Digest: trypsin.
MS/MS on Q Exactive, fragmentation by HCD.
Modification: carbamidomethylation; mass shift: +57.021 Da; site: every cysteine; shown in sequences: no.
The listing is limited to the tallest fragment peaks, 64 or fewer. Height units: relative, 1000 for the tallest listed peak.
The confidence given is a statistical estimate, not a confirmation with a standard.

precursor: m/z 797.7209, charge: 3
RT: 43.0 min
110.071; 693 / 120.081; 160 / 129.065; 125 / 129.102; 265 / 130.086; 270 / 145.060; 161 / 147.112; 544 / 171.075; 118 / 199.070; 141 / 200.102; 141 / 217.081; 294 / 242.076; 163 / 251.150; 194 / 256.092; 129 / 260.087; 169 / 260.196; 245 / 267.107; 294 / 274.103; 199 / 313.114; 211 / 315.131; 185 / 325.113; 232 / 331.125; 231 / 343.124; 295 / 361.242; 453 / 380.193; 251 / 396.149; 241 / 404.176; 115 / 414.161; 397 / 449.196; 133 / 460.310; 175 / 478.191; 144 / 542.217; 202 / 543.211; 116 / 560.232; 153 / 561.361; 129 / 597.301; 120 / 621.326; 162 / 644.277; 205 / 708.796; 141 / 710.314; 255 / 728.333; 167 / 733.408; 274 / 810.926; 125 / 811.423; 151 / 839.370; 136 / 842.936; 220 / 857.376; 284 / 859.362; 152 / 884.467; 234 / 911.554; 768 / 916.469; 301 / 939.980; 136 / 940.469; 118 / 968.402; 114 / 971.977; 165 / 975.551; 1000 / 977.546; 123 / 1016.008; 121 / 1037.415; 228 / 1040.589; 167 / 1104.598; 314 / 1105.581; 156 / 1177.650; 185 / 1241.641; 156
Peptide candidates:
- TN(+0.98)GSAQFSQDIHEPGM(+15.99)LTVTIK | fair, 80%
- TN(+0.98)GSAQFSQDIHEP(+15.99)GMLTVTIK | speculative, 15%
The site of the modification is ambiguous.
Peak identities under the best match:
y1: 147.112
y2: 260.196
y3: 361.242
y4: 460.310
y5: 561.361
y9: 975.551
y10: 1104.598
y11: 1241.641
y11++: 621.326
y15++: 842.936
y16++: 916.469
y18++: 1016.008
b2: 217.081
b3: 274.103
b6: 560.232
b10: 1037.415
b12++: 644.277
b13++: 708.796
b16++: 859.362
y1-H2O: 129.102
y1-NH3: 130.086
y9-CH4SO: 911.554
y11-CH4SO: 1177.650
y15-CH4SO++: 810.926
y16-CH4SO++: 884.467
y17-NH3++: 971.977
b2-H2O: 199.070
b3-H2O: 256.092
b4-H2O: 343.124
b5-H2O: 414.161
b6-H2O: 542.217
b6-NH3: 543.211
internal-GS: 145.060
internal-AQ: 200.102
internal-N(+0.98)GS-H2O: 242.076
internal-IH: 251.150
internal-N(+0.98)GS: 260.087
internal-HE: 267.107
internal-SQD-H2O: 313.114
internal-SQD: 331.125
internal-IHE: 380.193
internal-FSQD: 478.191
imm(H): 110.071
imm(F): 120.081
y15-CH4SO++ isotope: 811.423